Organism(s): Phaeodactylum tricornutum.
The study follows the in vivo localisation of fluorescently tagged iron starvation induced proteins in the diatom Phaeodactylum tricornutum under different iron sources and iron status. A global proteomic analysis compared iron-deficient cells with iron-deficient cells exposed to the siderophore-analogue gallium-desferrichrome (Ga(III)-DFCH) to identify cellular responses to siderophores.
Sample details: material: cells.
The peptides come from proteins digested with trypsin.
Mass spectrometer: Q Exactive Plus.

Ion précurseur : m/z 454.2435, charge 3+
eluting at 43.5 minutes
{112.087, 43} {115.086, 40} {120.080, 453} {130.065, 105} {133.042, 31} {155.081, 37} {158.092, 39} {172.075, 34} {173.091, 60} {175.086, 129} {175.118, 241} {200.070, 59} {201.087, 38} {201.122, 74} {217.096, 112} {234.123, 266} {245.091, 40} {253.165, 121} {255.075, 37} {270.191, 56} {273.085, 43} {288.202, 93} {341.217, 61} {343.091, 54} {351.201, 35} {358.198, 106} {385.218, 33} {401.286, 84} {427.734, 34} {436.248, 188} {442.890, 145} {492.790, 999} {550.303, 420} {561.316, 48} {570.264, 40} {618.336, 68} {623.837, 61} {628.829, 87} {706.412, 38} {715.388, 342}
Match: NFDLRPGC[Carbamidomethyl]IIR
Assignment confidence: firm, 99%
Other contenders: none
Modified residues: carbamidomethylation on C8; Formula: C59H97N19O16S; Calculated mass: 1359.7081 Da; Precursor error: +0.4 ppm; Cleavages seen: 10 of 10; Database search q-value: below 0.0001; Neutral mass: 1359.709 Da; Residues whose order the peaks leave open: none
Assigned peaks: immonium R-NH3 112.087; immonium F 120.080; immonium C(cam) 133.042; int PG 155.081; y1-NH3 158.092; y1 175.118; a2 234.123; b2-NH3 245.091; y2-H2O 270.191; y2 288.202; y6(2+) 358.198; int DLR 385.218; y3 401.286; y7-NH3(2+) 427.734; y7(2+) 436.248; y8(2+) 492.790; y9(2+) 550.303; y4 561.316; y5 618.336; y10(2+) 623.837; y6 715.388